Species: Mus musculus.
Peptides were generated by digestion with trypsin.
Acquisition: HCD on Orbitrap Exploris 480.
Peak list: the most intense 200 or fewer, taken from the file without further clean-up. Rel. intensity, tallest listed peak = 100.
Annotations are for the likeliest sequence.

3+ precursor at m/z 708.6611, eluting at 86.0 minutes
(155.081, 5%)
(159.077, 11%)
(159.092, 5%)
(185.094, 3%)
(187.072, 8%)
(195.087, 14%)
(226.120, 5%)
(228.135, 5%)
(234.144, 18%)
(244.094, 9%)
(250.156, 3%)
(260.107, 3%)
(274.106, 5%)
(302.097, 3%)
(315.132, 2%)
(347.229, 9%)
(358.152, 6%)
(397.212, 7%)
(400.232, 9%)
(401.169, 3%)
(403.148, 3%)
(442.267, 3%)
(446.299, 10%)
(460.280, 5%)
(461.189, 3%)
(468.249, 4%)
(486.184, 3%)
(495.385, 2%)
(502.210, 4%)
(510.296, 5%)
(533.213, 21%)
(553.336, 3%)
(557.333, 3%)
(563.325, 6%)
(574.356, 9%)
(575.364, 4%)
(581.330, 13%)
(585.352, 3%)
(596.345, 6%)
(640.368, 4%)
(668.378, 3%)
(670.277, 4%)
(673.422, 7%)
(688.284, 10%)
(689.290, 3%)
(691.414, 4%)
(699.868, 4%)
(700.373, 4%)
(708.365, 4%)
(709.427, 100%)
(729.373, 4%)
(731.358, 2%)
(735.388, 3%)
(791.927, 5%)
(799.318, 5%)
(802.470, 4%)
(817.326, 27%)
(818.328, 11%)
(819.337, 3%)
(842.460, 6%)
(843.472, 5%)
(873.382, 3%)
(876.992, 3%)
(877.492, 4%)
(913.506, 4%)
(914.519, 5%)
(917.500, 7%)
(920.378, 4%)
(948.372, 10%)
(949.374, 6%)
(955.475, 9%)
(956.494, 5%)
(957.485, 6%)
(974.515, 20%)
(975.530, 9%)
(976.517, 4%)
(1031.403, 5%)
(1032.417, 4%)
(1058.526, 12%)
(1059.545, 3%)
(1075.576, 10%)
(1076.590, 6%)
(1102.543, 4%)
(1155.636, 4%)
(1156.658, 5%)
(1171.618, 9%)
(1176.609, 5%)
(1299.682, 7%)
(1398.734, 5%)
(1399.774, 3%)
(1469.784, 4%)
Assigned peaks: y2 = 234.144 | y3 = 347.229 | y4 = 446.299 | y5 = 574.356 | y6 = 673.422 | y7 = 802.470 | y8 = 917.500 | y9 = 974.515 | y10 = 1075.576 | y11 = 1176.609 | b2 = 195.087 | b3 = 358.152 | b5 = 502.210 | b6 = 688.284 | b7 = 817.326 | b8 = 948.372 | y5-NH3 = 557.333 | y9-H2O = 956.494 | y9-NH3 = 957.485 | y10-NH3 = 1058.526 | b6-H2O = 670.277 | b7-H2O = 799.318 | b9-H2O = 1031.403 | a8 = 920.378 | int(TG) = 159.077 | int(VQ) = 228.135 | int(TGD) = 274.106 | int(GDE) = 302.097 | int(GDEV) = 401.169 | int(TGDE) = 403.148 | immonium W = 159.092 | y5 13C = 575.364 | b6 13C = 689.290 | b7 13C = 818.328 | b7 13C2 = 819.337 | b8 13C = 949.374
Proposed peptide: GHYGSWEMTTGDEVQVLSK
Certainty: almost certain
Modified residues: none | Precursor error: -0.7 ppm | Backbone bonds with an ion: 15 of 18 | From protein: Protein Niban 1 (Niban1, Q3UW53) | Organism: Mus musculus | Stretches of unproven order: G1-H2, G4-S5, S18-K19
Probable co-eluting peptide: DAGEGLLAVQITDQEGKPQR (3+, m/z 709.03): b2 = 187.072 | b3 = 244.094 | y3 = 400.232 | y5 = 585.352 | y12 = 1398.734